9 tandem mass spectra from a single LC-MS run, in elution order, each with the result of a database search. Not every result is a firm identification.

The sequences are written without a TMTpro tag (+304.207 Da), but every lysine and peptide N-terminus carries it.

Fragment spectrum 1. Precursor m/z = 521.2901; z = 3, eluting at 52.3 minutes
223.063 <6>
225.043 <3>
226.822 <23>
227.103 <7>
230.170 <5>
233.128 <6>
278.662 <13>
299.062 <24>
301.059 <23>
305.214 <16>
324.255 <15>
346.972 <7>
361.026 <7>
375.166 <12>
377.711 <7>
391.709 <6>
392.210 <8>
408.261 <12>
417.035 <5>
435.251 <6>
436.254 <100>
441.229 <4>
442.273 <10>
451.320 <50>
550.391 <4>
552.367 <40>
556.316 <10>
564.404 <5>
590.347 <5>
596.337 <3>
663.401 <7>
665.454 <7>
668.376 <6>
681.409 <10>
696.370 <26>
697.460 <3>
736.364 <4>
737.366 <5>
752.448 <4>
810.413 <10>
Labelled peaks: 451.320: y1, 552.367: y2, 681.409: y3, 752.448: y4, 436.254: b1, 696.370: b3, 810.413: b4, 663.401: y3-H2O, 408.261: a1, 668.376: a3, 375.166: int. PYN, 305.214: tag ion
Match: MPYNAETK
Reliability: almost certain
Theoretical neutral mass: 1560.8467 Da
Precursor error: +1.1 ppm
From protein: Uncharacterized protein (Bd3248, Q6MIB7)
Residues: 1-8
Residues the ladder does not order: P2-Y3

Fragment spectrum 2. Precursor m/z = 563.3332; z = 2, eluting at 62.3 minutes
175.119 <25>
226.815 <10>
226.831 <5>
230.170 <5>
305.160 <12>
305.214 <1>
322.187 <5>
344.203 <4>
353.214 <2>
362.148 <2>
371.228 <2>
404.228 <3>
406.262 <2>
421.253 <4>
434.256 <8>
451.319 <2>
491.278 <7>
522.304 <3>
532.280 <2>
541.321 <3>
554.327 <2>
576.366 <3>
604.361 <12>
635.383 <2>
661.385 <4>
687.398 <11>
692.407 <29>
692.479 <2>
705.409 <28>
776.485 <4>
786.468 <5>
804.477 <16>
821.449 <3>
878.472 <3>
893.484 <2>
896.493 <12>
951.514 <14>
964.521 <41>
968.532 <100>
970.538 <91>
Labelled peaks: 175.119: y1, 322.187: y2, 421.253: y3, 522.304: y4, 635.383: y5, 692.407: y6, 434.256: b1, 491.278: b2, 604.361: b3, 705.409: b4, 804.477: b5, 305.160: y2-NH3, 404.228: y3-NH3, 687.398: b4-H2O, 786.468: b5-H2O, 406.262: a1, 576.366: a3, 776.485: a5, 554.327: precursor-H2O²⁺, 371.228: int. GLTV, 305.214: tag ion
Match: EGLTVFR
Reliability: almost certain
Theoretical neutral mass: 1124.6514 Da
Precursor error: +0.4 ppm
From protein: Aminopeptidase N (pepN, Q6MK88)
Residues: 318-324
Residues the ladder does not order: none

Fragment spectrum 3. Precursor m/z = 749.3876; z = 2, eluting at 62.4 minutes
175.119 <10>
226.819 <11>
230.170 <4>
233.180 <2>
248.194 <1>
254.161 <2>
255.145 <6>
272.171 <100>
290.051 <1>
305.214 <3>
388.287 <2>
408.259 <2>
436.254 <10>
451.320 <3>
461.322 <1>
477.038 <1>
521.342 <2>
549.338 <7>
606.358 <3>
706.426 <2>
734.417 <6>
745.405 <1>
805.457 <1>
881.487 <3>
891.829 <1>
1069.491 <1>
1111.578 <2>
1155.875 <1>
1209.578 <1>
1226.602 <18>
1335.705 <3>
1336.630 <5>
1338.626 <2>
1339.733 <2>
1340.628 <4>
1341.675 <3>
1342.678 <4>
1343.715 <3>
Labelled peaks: 175.119: y1, 272.171: y2, 436.254: b1, 549.338: b2, 606.358: b3, 734.417: b4, 881.487: b5, 1111.578: b7, 1226.602: b8, 254.161: y2-H2O, 255.145: y2-NH3, 1209.578: b8-NH3, 408.259: a1, 521.342: a2, 706.426: a4, 305.214: tag ion
Match: MIGQFTEDPR
Reliability: almost certain
Theoretical neutral mass: 1496.7618 Da
Precursor error: -0.8 ppm
From protein: Thiamine-monophosphate kinase (thiL, Q6MP56)
Residues: 286-295
Residues the ladder does not order: T6-E7

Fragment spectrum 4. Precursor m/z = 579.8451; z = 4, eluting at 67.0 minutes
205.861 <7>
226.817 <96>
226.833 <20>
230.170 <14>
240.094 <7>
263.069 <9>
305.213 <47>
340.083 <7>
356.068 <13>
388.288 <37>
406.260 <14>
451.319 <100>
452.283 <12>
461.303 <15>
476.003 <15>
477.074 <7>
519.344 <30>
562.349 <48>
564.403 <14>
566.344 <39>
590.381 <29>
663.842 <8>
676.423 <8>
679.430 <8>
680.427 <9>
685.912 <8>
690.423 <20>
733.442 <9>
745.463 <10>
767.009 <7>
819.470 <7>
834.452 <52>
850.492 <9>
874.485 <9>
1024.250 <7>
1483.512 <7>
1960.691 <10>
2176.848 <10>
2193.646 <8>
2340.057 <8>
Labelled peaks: 451.319: y1, 566.344: y2, 679.430: y3, 850.492: y5, 406.260: b1, 519.344: b2, 590.381: b3, 834.452: b5, 690.423: b7²⁺, 819.470: b10²⁺, 733.442: y8-NH3²⁺, 305.213: tag ion
Match: TIAEDIKSGNLDK
Reliability: almost certain
Theoretical neutral mass: 2315.3518 Da
Precursor error: -0.2 ppm
From protein: Putative adventurous gliding motility protein R (aglR, Q6MQP0)
Residues: 76-88
Residues the ladder does not order: E4-D5, I6-K7, G9-N10

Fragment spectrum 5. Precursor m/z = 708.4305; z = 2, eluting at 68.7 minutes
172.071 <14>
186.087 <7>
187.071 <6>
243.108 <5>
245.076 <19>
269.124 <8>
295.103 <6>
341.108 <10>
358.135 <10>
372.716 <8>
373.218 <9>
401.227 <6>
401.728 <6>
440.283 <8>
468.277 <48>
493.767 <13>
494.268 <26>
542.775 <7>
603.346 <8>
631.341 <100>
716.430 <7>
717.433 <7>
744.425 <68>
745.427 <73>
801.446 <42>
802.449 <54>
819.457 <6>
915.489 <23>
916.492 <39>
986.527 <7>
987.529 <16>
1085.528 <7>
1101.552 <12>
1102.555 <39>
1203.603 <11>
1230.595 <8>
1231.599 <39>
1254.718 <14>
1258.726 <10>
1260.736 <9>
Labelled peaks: 819.457: b5, 801.446: b5-H2O
Match: SLGEQIPLVR
Reliability: about even

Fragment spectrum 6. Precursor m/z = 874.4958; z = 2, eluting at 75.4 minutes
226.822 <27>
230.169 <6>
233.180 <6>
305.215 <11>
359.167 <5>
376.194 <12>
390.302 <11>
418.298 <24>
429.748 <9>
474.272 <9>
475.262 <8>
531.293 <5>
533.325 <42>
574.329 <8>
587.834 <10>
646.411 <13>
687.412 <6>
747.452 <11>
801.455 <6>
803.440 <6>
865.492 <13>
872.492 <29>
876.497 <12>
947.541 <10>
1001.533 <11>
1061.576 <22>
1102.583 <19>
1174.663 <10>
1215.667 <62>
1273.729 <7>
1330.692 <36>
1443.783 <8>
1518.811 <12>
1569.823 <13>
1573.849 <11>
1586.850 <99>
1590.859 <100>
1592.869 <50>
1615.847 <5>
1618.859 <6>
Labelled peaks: 376.194: y4, 475.262: y5, 574.329: y6, 687.412: y7, 801.455: y8, 872.492: y9, 1001.533: y10, 1102.583: y11, 1215.667: y12, 1330.692: y13, 418.298: b1, 533.325: b2, 646.411: b3, 747.452: b4, 876.497: b5, 947.541: b6, 1061.576: b7, 1174.663: b8, 1273.729: b9, 359.167: y4-NH3, 390.302: a1, 865.492: precursor-H2O²⁺, 305.215: tag ion
Match: LDLTEANIVVSGGR
Reliability: almost certain
Theoretical neutral mass: 1746.9801 Da
Precursor error: -1.7 ppm
From protein: Electron transfer flavoprotein subunit alpha (etfA, Q6MRQ3)
Residues: 196-209
Residues the ladder does not order: S11-R14

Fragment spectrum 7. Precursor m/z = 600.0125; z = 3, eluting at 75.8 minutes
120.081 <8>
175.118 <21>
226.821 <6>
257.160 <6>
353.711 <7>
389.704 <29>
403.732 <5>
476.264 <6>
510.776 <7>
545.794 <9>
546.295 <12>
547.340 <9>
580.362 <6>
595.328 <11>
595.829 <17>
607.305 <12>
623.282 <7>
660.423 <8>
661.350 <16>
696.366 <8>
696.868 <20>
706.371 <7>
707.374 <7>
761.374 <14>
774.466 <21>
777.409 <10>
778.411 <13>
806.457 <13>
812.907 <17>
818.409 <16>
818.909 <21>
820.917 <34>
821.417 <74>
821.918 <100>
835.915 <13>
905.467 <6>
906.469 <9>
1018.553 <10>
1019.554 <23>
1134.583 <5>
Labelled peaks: 580.362: y2, 806.457: y4, 403.732: y4²⁺, 547.340: b2, 660.423: b3, 774.466: b4, 120.081: F immonium
Match: EILNFAPEEK
Reliability: highly likely
Theoretical neutral mass: 1797.0169 Da
Precursor error: -0.7 ppm
From protein: Uncharacterized protein (Bd1960, Q6MLP7)
Residues: 18-27
Residues the ladder does not order: E1-I2, F5-A6, P7-E8, E9-K10
Likely co-fragmented peptide: SRDDLQAVMAMVR/3 at m/z 599.32, with 175.118: y1, 476.264: y4, 607.305: y5, 706.371: y6, 777.409: y7, 905.467: y8, 1018.553: y9

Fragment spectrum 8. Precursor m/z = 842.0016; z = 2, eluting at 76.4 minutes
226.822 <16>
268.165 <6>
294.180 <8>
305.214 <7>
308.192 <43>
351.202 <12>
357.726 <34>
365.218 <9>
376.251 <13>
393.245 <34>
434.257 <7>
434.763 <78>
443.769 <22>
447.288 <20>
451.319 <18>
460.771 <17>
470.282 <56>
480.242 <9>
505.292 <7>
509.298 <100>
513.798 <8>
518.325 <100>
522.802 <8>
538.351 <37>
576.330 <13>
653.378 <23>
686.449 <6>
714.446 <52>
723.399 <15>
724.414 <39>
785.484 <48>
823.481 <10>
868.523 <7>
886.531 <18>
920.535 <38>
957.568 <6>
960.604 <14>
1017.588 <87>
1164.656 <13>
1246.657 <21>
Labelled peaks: 451.319: y1, 960.604: y6, 434.257: b1, 505.292: b2, 576.330: b3, 723.399: b4, 305.214: tag ion
Match: EAAFPAVLEK
Reliability: highly likely
Theoretical neutral mass: 1681.9900 Da
Precursor error: -0.8 ppm
From protein: Lipase/acylhydrolase domain protein (Bd0340, Q6MQW3)
Residues: 38-47
Residues the ladder does not order: P5-E9
Likely co-fragmented peptide: AAAPVATASSDIFPPVADSK/3 at m/z 841.80, with 447.288: b2, 518.325: b3, 538.351: y2, 653.378: y3, 714.446: b5, 724.414: y4, 785.484: b6, 823.481: y5, 886.531: b7, 920.535: y6, 957.568: b8, 1017.588: y7, 1164.656: y8, 1246.657: b11

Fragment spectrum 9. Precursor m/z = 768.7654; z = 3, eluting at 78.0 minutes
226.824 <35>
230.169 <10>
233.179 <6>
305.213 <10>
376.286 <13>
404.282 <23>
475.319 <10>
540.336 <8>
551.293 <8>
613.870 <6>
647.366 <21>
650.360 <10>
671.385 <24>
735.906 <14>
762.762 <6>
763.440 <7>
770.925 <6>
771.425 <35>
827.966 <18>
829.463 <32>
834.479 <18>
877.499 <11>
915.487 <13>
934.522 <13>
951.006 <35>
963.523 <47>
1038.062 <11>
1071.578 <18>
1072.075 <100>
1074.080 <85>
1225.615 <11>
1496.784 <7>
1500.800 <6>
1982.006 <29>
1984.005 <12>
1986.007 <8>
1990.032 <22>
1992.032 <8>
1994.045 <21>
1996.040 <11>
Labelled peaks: 551.293: y4, 650.360: y5, 763.440: y6, 834.479: y7, 963.523: y8, 1225.615: y10, 829.463: y11²⁺, 915.487: y13²⁺, 951.006: y14²⁺, 404.282: b1, 475.319: b2, 647.366: b4, 540.336: b5²⁺, 613.870: b6²⁺, 671.385: b7²⁺, 735.906: b8²⁺, 771.425: b9²⁺, 827.966: b10²⁺, 877.499: b11²⁺, 934.522: b12²⁺, 376.286: a1, 762.762: precursor-H2O³⁺, 305.213: tag ion
Match: VAGDKFDEAIVNYVR
Reliability: almost certain
Theoretical neutral mass: 2303.2771 Da
Precursor error: -1.2 ppm
From protein: Cell shape-determining protein MreB (mreB, Q6MR84)
Residues: 207-221
Residues the ladder does not order: G3-D4, Y13-R15

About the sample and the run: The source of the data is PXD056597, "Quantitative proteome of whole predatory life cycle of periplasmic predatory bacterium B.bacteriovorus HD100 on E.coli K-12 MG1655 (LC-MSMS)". Origin (species): Bdellovibrio bacteriovorus HD100. Enzyme: trypsin. Spectra from Orbitrap Fusion Lumos.